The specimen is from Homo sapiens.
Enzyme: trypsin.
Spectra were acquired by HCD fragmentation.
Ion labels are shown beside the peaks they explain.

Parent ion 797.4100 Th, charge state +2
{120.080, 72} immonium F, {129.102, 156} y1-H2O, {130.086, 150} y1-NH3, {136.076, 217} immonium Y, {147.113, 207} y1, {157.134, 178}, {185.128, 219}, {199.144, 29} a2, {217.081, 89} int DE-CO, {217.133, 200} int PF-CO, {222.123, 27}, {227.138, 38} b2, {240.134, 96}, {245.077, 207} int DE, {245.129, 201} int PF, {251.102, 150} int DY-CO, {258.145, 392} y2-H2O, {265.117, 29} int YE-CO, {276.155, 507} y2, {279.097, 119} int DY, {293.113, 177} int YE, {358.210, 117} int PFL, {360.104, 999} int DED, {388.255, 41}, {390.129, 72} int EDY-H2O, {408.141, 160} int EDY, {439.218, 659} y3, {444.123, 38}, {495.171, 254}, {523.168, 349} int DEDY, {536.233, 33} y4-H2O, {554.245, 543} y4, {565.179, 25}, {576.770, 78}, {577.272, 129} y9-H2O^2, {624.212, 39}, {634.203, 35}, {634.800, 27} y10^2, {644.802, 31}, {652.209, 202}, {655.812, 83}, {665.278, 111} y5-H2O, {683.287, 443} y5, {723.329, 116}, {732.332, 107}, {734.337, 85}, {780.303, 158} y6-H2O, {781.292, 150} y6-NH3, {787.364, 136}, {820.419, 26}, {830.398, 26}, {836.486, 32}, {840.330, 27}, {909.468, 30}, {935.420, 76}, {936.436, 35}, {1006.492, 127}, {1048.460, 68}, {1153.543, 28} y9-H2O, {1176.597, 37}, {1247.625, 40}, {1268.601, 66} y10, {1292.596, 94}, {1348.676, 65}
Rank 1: (ac)-ALVPFLLDEDYEK (confidence 0.99)
Elemental formula: C75H112N14O24; Theoretical neutral mass: 1592.7974 Da; Error: +5.1 ppm; Share of listed intensity explained: 74%; Protein match: Signal-transducing adaptor protein 2 (STAP2, Q9UGK3); Protein positions: 240-252